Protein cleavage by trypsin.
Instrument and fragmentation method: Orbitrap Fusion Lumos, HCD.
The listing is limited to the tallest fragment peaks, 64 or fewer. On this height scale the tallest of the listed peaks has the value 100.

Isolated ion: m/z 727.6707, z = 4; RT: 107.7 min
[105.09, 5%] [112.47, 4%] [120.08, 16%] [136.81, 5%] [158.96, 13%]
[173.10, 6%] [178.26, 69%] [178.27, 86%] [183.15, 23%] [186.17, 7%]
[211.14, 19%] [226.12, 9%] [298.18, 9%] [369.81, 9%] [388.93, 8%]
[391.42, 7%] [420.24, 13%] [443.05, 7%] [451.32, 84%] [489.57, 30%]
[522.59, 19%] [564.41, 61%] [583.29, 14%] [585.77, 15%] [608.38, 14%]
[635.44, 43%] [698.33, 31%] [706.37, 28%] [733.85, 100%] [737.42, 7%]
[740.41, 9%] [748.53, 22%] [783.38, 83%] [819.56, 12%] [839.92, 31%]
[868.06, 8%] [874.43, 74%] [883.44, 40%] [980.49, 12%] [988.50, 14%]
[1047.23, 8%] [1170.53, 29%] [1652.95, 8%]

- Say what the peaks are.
  451.32: y1 +K(tmtpro)
564.41: y2 +L
635.44: y3 +A
748.53: y4 +I
819.56: y5 +A
420.24: b1 +(tmtpro)-D
1170.53: b8
585.77: b8^2
698.33: b10^2 +PQ
733.85: b11^2 +A
783.38: b12^2 +V
839.92: b13^2 +L
883.44: b14^2 +S
988.50: b16^2 +PL
874.43: b14-18^2
183.15: int. PL-28
211.14: int. PL
226.12: int. PQ
298.18: int. LSP

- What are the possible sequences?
  (tmtpro)-DPSGHDQEPQAVLSPLIAIALK(tmtpro)
Estimated confidence: 0.99
Runners-up: none in contention

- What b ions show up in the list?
  b1, b8, b10, b11, b12, b13, b14 and b16.

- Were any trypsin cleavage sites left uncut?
  It has none.